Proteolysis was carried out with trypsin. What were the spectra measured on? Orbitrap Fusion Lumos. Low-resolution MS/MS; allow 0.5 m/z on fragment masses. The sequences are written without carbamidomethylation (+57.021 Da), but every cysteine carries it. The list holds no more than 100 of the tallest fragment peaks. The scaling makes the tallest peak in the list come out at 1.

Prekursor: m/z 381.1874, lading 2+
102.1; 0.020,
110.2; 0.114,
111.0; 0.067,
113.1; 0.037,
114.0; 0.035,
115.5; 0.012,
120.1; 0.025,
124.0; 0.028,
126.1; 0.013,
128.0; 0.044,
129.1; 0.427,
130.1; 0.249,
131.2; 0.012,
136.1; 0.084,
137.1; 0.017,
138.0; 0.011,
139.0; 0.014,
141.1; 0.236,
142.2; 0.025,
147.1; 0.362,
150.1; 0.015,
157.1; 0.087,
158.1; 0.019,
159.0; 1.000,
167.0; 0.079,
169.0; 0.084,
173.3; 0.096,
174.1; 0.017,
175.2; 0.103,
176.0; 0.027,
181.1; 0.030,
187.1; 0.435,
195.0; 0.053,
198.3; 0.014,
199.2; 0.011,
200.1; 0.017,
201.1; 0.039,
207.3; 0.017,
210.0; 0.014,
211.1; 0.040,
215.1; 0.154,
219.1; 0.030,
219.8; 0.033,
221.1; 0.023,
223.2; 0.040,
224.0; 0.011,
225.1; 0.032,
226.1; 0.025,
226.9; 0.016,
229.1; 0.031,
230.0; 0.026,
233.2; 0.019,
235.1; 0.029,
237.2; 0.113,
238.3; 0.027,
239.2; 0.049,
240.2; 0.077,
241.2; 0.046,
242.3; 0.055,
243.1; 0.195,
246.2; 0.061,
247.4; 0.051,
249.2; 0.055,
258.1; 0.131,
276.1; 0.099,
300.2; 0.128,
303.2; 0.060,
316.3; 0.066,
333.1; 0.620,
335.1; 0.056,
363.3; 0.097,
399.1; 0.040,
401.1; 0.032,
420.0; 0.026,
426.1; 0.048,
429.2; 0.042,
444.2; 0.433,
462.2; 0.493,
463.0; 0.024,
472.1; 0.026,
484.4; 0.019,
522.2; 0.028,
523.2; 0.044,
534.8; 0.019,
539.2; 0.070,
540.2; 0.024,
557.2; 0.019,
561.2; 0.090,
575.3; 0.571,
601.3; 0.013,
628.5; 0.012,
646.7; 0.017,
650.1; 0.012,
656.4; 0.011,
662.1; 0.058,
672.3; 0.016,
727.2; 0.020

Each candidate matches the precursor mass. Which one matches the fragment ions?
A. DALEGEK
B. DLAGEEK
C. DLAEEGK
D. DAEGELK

The peptide is DALEGEK (A).

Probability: 0.99
Assigned peaks: y1-H2O at 129.1, y1 at 147.1, a2 at 159.0, b2-H2O at 169.0, b2 at 187.1, y2-H2O at 258.1, y2 at 276.1, b3 at 300.2, y3 at 333.1, b4 at 429.2, y4 at 462.2, y5 at 575.3